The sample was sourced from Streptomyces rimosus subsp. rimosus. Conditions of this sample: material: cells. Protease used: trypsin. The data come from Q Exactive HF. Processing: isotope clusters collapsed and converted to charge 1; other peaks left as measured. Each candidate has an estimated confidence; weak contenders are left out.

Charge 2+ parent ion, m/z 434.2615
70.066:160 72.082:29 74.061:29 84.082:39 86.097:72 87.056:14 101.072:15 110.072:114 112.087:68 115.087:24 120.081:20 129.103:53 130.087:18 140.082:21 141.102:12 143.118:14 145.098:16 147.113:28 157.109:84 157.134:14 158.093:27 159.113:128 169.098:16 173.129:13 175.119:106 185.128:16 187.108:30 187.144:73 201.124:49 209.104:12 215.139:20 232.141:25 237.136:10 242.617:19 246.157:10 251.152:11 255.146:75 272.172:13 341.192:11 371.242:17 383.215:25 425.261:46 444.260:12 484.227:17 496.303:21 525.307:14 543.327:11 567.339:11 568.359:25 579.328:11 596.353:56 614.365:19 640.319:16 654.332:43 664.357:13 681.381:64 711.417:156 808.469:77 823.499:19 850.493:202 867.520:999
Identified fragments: y1 +R at 175.119 | y2 +P at 272.172 | y4 +TA at 444.260 | y5 +V at 543.327 | y6 +A at 614.365 | y7 +P at 711.417 | b6 at 596.353 | y1-H2O at 157.109 | y1-NH3 at 158.093 | y2-NH3 at 255.146 | b2-NH3 at 237.136 | b6-NH3 at 579.328 | a6 at 568.359 | precursor-H2O²⁺ at 425.261 | precursor at 867.520 | immonium P at 70.066 | immonium V at 72.082 | immonium T at 74.061 | immonium R-NH3 at 112.087
First choice: RPAVTAPR
Assignment confidence: 0.99
Elemental formula: C37H66N14O10
Error: -0.2 ppm
Share of listed intensity explained: 57%
Bonds covered: 6 of 7
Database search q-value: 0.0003
From protein: Beta-monoglucosyldiacylglycerol synthase (SRIMR7_24995, A0ABY3Z559)
Protein positions: 340-347